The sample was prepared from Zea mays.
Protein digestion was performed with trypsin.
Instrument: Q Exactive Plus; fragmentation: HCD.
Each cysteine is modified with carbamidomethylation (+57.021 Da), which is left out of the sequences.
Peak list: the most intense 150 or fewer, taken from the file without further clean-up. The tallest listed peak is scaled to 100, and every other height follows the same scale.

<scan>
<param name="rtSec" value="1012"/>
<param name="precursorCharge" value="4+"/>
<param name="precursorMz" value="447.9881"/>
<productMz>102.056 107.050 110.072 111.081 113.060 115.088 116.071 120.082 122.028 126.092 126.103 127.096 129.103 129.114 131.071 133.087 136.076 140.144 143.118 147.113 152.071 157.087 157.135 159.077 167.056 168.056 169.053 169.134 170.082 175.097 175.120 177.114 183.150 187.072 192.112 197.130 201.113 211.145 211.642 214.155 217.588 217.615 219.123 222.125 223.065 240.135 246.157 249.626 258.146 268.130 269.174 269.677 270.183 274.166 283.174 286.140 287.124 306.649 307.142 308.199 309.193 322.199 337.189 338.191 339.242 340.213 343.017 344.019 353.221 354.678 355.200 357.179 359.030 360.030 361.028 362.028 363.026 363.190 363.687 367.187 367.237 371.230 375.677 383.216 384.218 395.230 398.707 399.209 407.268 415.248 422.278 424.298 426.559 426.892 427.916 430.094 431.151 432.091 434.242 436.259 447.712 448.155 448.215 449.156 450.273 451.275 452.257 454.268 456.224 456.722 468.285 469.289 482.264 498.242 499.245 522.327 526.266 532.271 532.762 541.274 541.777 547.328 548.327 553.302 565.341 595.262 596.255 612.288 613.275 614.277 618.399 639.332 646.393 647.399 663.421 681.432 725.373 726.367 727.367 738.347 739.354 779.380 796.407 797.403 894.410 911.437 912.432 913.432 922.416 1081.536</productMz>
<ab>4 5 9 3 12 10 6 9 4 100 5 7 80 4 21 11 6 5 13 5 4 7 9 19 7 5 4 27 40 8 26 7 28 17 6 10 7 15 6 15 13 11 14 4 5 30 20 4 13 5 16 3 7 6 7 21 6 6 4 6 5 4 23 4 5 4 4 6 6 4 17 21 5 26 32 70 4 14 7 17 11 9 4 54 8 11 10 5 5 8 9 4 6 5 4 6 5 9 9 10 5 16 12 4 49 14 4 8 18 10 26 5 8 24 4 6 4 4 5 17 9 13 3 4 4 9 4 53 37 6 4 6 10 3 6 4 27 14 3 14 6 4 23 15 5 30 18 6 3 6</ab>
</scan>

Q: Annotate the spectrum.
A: y1 +R (175.120) | y2 +A (246.157) | y3 +H (383.216) | y3++ (192.112) | y4 +D (498.242) | y4++ (249.626) | y5 +N (612.288) | y5++ (306.649) | y6 +L (725.373) | y6++ (363.190) | y7 +A (796.407) | y7++ (398.707) | y8 +D (911.437) | y8++ (456.224) | b2 +EK (258.146) | b3 +P (355.200) | b4 +L (468.285) | b5 +P (565.341) | b5++ (283.174) | y5-NH3 (595.262) | y6-NH3++ (354.678) | y7-NH3 (779.380) | y8-NH3 (894.410) | b2-H2O (240.135) | b3-H2O (337.189) | b4-H2O (450.273) | b5-H2O (547.328) | b5-H2O++ (274.166) | b6-H2O (646.393) | a1 (102.056) | int(PLP) (308.199) | int(KPL) (339.242) | int(PLPV) (407.268) | imm H (110.072) | imm R (129.114) | b3-H2O isotope (338.191) | y6++ isotope (363.687) | y3 isotope (384.218) | y7++ isotope (399.209) | b4-H2O isotope (451.275) | y8++ isotope (456.722) | b4 isotope (469.289) | y4 isotope (499.245) | b5-H2O isotope (548.327) | b6-H2O isotope (647.399) | y6 isotope (726.367) | y6 2nd isotope (727.367) | y7 isotope (797.403) | y8 isotope (912.432) | y8 2nd isotope (913.432)

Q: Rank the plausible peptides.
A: EKPLPVK(+86.00)DALNDHAR [almost certain]

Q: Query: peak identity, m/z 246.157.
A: m/z 246.157 corresponds to y2, i.e. the last 2 residues (AR), charge 1+.

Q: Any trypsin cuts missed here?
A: No.

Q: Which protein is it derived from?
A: 4-hydroxy-7-methoxy-3-oxo-3,4-dihydro-2H-1,4-benzoxazin-2-yl glucosidebeta-D-glucosidase (LOC103650610, A0A1D6MY43), residues 467 to 481 (shared; other genes: 2).